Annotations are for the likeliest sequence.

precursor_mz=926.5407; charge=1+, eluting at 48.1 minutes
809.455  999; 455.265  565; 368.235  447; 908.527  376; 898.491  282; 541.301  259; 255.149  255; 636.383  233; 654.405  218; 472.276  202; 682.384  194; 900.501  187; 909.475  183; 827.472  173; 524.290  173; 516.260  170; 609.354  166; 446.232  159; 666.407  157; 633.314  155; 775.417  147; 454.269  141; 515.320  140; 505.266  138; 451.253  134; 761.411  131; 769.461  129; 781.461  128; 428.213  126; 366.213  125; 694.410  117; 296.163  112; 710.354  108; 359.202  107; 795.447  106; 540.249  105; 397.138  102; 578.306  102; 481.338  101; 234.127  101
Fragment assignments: y2 (255.149); y3 (368.235); b4-H2O (454.269); y4 (455.265); b4 (472.276); b5-H2O (541.301); b6-H2O (654.405); a7 (781.461); b7 (809.455); prec-H2O (908.527); prec-NH3 (909.475)
Suggested sequence: KLETSLHV (0.45); ASSLLSLHV (0.40)
Measured neutral mass: 925.533 Da

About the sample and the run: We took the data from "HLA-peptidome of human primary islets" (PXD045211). This sample is of Homo sapiens origin. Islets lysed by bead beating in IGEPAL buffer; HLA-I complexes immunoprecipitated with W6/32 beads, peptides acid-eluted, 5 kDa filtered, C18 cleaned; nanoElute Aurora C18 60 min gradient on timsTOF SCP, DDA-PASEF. The sample: material: pancreatic islets; clinical group: non-diabetic donor; treatment: none (untreated); extract: HLA class I-bound peptides (W6/32 immunoprecipitation). Digestion: none; peptides measured without protease treatment. The instrument was timsTOF SCP.